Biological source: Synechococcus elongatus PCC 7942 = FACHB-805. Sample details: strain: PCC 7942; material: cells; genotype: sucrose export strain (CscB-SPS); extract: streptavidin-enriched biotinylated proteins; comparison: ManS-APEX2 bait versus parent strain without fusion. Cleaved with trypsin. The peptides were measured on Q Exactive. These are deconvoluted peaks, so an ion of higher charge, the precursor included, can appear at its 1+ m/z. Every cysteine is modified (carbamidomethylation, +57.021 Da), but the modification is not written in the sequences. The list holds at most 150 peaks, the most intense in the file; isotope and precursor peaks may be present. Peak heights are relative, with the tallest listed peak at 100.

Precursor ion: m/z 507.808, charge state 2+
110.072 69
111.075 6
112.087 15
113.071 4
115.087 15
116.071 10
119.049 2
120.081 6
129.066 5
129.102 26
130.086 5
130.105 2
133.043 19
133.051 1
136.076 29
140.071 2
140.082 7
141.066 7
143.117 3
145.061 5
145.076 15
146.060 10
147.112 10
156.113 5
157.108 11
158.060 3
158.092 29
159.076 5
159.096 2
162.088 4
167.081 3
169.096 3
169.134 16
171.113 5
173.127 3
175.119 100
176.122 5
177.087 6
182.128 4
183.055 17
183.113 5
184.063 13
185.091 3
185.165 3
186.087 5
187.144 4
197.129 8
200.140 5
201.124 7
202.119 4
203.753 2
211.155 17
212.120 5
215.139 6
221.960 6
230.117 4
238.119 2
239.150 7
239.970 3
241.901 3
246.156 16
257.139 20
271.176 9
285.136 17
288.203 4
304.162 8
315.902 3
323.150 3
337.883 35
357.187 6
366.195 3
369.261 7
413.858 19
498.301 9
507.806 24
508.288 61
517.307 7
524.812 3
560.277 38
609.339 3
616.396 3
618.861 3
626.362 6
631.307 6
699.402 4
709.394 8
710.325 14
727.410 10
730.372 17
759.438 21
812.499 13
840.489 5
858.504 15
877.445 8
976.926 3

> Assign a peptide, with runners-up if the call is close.
RVIEQTLR [almost certain, 99%]

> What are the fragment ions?
175.119 is y1 | 288.203 is y2 | 517.307 is y4 | 759.438 is y6 | 858.504 is y7 | 369.261 is b3 | 498.301 is b4 | 626.362 is b5 | 727.410 is b6 | 840.489 is b7 | 157.108 is y1-H2O | 158.092 is y1-NH3 | 271.176 is y2-NH3 | 239.150 is b2-NH3 | 609.339 is b5-NH3 | 709.394 is b6-H2O | 812.499 is a7 | 507.806 is precursor 2+ | 112.087 is immonium R-NH3 | 159.096 is y1-NH3 isotope | 176.122 is y1 isotope